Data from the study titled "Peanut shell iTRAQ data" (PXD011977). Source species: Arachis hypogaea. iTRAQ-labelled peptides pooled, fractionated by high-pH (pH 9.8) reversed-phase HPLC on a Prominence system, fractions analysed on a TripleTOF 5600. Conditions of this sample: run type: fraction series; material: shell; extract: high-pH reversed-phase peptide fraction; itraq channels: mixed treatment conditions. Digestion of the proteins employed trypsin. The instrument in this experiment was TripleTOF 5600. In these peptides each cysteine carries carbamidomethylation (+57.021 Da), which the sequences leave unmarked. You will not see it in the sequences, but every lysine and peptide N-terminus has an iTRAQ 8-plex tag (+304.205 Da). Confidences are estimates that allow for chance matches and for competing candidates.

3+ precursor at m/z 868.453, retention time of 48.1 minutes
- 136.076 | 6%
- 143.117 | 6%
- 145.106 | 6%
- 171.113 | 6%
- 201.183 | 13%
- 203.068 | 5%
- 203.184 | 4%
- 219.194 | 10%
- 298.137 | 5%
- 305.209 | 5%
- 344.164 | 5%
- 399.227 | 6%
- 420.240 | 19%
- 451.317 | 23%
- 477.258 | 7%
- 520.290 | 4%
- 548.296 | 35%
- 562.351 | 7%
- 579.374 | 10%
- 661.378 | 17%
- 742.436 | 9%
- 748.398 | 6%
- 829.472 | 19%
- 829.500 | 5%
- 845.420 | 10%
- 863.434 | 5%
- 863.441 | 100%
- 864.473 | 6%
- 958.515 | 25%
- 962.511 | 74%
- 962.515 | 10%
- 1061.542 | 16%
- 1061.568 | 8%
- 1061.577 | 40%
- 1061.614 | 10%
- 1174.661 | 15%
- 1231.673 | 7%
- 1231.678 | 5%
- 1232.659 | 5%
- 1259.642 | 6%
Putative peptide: DGALSDVVLGLDSVESYQK (99%)
Modified residues: only the fixed ones
Elemental formula: C100[13C]14H187N27[15N]2O39
Calculated mass: 2602.3951 Da
Matched intensity: 79%
Bond coverage: 15 of 18
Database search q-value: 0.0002
Residues the ladder does not order: S5-D6, D12-V14
Identified fragments:
136.076,imm Y
143.117,internal LG-CO
171.113,internal LG
203.068,internal SD
305.209,whole tag
399.227,internal LGLD
420.240,b1
451.317,y1
477.258,b2
548.296,b3
562.351,y2-NH3
579.374,y2
661.378,b4
742.436,y3
829.472,y4
845.420,b6-H2O
863.441,b6
958.515,y5
962.511,b7
1061.577,b8
1174.661,b9
1231.678,b10
1259.642,y8